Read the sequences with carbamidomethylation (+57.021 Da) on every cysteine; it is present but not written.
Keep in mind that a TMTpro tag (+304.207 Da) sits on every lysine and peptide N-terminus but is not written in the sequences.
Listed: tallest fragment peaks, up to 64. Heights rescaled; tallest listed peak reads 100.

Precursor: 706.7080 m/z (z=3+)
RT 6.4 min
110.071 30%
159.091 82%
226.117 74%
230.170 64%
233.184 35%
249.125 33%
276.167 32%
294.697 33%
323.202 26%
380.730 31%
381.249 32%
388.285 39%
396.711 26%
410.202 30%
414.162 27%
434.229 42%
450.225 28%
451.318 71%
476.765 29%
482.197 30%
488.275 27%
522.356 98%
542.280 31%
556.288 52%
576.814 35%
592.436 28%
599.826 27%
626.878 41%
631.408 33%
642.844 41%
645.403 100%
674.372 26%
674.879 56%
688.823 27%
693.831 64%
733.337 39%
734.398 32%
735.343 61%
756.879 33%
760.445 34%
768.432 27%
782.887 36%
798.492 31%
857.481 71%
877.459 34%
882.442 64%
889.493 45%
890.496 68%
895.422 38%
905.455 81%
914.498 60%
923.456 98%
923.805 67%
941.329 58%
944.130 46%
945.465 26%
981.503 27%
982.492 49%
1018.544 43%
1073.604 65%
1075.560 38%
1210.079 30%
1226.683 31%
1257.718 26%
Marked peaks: 110.071 immonium H, 159.091 immonium W, 294.697 y2++, 323.202 y3++, 451.318 y1+, 542.280 y7-NH3++, 645.403 y3+, 735.343 b4+, 857.481 y5+, 877.459 a6+, 905.455 b6+, 914.498 y6+, 1018.544 b7+
Likeliest peptide: GEEN(+0.98)GLLWGPDGHK
Probability: 95%
Other possibilities: none found
PTMs: deamidation on N4
Chemical formula: C82[13C]14H146N20[15N]4O29
Share of listed intensity explained: 25%
Taxon: Homo sapiens
Neutral mass: 2117.102 Da

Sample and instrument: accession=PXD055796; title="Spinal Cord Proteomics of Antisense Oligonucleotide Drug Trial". Sample from Homo sapiens. Conditions of this sample: run type: fraction series; material: spinal cord tissue; extract: high-pH reversed-phase peptide fraction; fraction: 60. Digestion was done with trypsin. These are HCD spectra acquired on Orbitrap Astral.